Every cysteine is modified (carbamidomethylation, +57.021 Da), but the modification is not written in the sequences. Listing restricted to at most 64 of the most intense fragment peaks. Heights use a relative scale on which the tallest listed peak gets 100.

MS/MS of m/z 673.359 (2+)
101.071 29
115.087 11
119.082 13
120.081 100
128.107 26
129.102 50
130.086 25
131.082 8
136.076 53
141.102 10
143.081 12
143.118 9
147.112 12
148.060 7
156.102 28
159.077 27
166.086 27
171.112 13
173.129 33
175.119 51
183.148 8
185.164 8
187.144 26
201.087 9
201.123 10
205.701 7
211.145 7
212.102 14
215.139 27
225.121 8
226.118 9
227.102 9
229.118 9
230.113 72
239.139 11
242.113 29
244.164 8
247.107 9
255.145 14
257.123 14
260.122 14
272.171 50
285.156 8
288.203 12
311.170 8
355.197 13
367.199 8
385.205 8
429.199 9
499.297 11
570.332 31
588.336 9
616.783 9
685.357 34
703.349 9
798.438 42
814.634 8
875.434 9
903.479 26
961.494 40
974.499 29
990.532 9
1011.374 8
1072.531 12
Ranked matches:
* (ac)-ITQYLDAGGIPR: 0.99
Mods: acetylation on the N-terminus; Monoisotopic mass: 1344.7038 Da; Cleavages seen: 8 of 11; Protein: Calcium/calmodulin-dependent protein kinase type II subunit alpha (CAMK2A, Q9UQM7); Species: Homo sapiens; Residues the ladder does not order: T2-Q3, G8-I10
Peaks accounted for: Q immonium (101.071), a(1) (128.107), Y immonium (136.076), b(1) (156.102), y(1) (175.119), b(2)-H2O (239.139), y(2)-NH3 (255.145), y(2) (272.171), b(3)-H2O (367.199), b(3) (385.205), y(5) (499.297), y(6) (570.332), y(7) (685.357), y(8) (798.438), y(9) (961.494), y(10)-NH3 (1072.531)

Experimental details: Species sampled: Homo sapiens. Experimental condition: run type: fraction series; material: post-mortem brain tissue; clinical group: dementia; fraction: ERLIC fraction 06. For digestion, trypsin was used. Fragmented using HCD.